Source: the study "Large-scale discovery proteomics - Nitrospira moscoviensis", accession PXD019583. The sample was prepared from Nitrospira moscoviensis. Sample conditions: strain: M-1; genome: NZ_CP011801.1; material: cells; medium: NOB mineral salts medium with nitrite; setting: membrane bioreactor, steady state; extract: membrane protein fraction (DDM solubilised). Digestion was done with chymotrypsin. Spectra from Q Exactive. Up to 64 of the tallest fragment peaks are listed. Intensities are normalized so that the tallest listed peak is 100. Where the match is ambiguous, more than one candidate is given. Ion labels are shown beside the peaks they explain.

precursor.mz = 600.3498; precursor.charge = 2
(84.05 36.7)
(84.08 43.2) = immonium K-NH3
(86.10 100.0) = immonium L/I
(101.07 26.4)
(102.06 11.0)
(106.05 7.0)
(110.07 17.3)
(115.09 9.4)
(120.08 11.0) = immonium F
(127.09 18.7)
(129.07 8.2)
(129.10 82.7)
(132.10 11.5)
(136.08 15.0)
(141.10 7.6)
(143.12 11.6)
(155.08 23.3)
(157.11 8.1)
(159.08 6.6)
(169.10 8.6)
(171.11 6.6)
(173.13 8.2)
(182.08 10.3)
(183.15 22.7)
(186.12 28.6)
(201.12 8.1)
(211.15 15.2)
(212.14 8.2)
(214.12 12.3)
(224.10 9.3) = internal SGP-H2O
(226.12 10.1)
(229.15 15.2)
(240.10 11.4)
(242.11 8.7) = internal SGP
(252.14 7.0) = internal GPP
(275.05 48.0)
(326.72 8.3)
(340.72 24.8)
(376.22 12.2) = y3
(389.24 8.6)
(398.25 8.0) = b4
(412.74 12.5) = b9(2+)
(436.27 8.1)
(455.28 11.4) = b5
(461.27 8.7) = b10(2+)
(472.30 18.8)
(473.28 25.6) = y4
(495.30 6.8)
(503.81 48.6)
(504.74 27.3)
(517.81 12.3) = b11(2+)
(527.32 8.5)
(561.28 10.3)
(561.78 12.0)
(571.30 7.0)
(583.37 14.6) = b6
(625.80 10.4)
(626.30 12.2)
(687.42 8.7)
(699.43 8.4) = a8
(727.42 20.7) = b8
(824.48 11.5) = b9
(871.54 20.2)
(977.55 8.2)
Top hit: RIAGGKSGPPLF (99%)
Formula: C55H90N16O14 | Share of listed intensity explained: 30% | Backbone bonds with an ion: 7 of 11 | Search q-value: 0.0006 | Species: Nitrospira moscoviensis | Measured neutral mass: 1198.685 Da | Residues the ladder does not order: R1-G4, S7-G8